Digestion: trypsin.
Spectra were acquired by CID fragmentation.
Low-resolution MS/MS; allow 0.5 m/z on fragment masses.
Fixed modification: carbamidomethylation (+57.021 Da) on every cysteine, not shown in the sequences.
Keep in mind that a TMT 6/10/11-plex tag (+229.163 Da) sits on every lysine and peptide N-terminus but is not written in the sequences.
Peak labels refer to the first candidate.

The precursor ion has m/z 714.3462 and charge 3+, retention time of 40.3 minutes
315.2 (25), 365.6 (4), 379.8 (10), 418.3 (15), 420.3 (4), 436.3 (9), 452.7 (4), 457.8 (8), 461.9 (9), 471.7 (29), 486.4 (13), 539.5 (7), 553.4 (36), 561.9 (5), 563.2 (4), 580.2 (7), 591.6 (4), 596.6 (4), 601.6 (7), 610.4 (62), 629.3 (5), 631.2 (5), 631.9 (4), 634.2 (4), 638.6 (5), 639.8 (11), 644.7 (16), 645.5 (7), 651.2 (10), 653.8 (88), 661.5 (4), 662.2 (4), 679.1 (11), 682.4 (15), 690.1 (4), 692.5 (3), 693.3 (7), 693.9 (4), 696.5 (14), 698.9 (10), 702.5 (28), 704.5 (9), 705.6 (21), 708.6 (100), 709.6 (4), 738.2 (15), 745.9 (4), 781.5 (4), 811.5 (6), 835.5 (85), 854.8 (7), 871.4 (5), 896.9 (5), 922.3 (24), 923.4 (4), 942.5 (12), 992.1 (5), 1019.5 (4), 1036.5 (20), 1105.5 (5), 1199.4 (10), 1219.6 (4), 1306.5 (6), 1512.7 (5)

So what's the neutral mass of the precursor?
(m/z − 1.00728) × 3 = 2140.017 Da.

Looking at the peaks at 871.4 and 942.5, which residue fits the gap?
Observed difference: 71.1. Matching residue: alanine (A). Residue mass: 71.0.

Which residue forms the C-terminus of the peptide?
Arginine, i.e. R.

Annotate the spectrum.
{"b4 2+": 315.2, "b5 2+": 379.8, "y8 2+": 418.3, "y4": 420.3, "b6 2+": 436.3, "y9-H2O 2+": 452.7, "y9 2+": 461.9, "b7 2+": 471.7, "a3": 486.4, "b8 2+": 553.4, "y5-NH3": 563.2, "y5": 580.2, "b9 2+": 610.4, "b4": 629.3, "y6-NH3": 634.2, "b10-H2O 2+": 644.7, "y6": 651.2, "b10 2+": 653.8, "y13 2+": 692.5, "b11-H2O 2+": 693.3, "b11 2+": 702.5, "p-H2O 3+": 708.6, "y7": 738.2, "b12 2+": 745.9, "b13 2+": 781.5, "y8": 835.5, "b6": 871.4, "b15 2+": 896.9, "y9": 922.3, "y9 isotope": 923.4, "b7": 942.5, "y10": 1036.5, "b8": 1105.5, "y11": 1199.4, "b9": 1219.6, "b10": 1306.5, "y14": 1512.7}

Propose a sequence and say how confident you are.
RAGDELAYNSPSACASSR [0.99]

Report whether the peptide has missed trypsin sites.
1 found, after R1.

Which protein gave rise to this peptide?
CDK2-associated and cullin domain-containing protein 1 (Cacul1, Q8R0X2), residues 357 to 374.

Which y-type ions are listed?
y4, y5, y6, y7, y8, y9, y10, y11, y13 and y14.